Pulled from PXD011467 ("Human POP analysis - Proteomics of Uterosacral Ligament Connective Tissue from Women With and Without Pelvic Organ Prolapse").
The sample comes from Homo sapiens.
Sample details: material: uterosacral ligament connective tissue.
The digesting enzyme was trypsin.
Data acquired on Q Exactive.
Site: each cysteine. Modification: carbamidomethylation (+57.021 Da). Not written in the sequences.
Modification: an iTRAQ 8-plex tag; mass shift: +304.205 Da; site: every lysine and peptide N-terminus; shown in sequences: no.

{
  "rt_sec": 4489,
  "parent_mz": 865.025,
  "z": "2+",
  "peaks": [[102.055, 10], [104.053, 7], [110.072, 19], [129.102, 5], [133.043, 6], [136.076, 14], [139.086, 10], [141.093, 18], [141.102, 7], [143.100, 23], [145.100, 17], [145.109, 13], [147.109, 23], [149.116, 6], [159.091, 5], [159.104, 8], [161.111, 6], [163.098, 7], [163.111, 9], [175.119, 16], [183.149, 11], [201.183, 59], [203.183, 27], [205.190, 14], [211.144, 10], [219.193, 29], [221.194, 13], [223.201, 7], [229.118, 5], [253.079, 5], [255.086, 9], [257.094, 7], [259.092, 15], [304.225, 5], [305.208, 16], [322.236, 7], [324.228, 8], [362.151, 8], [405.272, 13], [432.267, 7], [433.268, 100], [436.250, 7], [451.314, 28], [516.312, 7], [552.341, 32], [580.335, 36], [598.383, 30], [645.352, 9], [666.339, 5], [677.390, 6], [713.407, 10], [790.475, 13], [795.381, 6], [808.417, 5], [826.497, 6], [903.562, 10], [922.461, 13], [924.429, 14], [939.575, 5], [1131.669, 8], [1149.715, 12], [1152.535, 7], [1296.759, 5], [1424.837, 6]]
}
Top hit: QFPILLDFK (confidence 99%)
Formula: C70[13C]14H133N17[15N]2O19; Explained intensity: 36%; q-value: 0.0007; Protein's organism: Homo sapiens; Measured neutral mass: 1728.035 Da; Residues the ladder does not order: none
Peak labels: y1 +K at 451.314, y2 +F at 598.383, y3 +D at 713.407, y4 +L at 826.497, y5 +L at 939.575, y7 +PI at 1149.715, b1 +Q at 433.268, b2 +F at 580.335, b3 +P at 677.390, b4 +I at 790.475, b5 +L at 903.562, b7 +LD at 1131.669, a1 at 405.272, a2 at 552.341, PIL internal at 324.228